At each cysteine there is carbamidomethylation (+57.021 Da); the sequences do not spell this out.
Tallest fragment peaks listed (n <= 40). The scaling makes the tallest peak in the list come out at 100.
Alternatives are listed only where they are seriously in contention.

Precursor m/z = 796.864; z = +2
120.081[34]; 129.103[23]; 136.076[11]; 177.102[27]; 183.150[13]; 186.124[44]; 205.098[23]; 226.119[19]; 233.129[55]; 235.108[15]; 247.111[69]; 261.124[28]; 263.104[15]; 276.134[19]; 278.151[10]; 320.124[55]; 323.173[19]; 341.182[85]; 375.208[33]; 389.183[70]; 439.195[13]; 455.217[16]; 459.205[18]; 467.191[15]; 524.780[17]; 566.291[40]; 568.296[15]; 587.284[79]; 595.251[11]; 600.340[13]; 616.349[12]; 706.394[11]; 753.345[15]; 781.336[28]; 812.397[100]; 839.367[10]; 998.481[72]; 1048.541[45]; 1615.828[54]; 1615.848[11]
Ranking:
1. GFDFQWPQPDKPM 99%
Modifications: none | Formula: C75H101N17O20S | Monoisotopic mass: 1591.7129 Da | Backbone bonds with an ion: 8 of 12 | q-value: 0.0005 | Species: Homo sapiens | Measured neutral mass: 1591.713 Da | Peptide ends: one end was not made by the enzyme | Order not fixed by the main ion series: G1-F2, P7-Q8, P9-D10, P12-M13
Annotated peaks:
812.397 y7
341.182 int(PDK)
587.284 y5
998.481 y8
247.111 y2
320.124 b3
566.291 int(PQPDK)
120.081 imm F
375.208 y3
781.336 b6
177.102 a2
205.098 b2
323.173 int(PQP)
226.119 int(PQ)
276.134 int(FQ)
467.191 b4
235.108 int(FD-CO)
263.104 int(FD)
439.195 a4
595.251 b5

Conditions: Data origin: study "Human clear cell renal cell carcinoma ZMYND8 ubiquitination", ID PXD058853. The analysed material came from Homo sapiens. Recorded for this sample: strain: HEK293T; material: cell lysate immunoprecipitate; genotype: overexpression of tagged ZMYND8, ubiquitin and SPOP. Protein cleavage by trypsin. Instrument used: LTQ Orbitrap Elite. Fragment m/z values are singly charged equivalents where a charge could be assigned, and as recorded otherwise.